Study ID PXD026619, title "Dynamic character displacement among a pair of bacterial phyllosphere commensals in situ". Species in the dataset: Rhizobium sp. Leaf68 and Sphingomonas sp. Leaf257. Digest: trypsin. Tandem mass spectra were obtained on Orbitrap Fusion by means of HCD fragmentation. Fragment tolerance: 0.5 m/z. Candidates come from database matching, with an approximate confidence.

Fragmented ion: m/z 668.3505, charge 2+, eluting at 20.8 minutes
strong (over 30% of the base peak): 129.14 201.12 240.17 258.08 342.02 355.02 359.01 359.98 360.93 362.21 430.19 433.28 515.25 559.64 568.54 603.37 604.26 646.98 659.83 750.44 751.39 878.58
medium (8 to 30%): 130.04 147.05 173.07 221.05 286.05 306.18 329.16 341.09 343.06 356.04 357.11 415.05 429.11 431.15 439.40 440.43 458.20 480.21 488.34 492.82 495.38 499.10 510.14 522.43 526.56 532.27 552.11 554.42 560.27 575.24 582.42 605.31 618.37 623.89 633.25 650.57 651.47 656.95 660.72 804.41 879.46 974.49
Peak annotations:
ion	m/z
y1-H2O	129.14
y1	147.05
a2	173.07
b2	201.12
b3	329.16
y3	362.21
a4	430.19
y4	433.28
b4	458.20
y5	532.27
y10++	568.54
y6	603.37
y7	750.44
y7 iso1	751.39
b7	804.41
y8	878.58
y8 iso1	879.46
b9	974.49
Candidate: AEQEKFAVASQK
Est. probability: 0.99
Formula: C58H94N16O20; Monoisotopic mass: 1334.6830 Da; Error: +2.6 ppm; Intensity explained: 30%; Measured neutral mass: 1334.686 Da; Order taken from the database: A1-E2, S10-Q11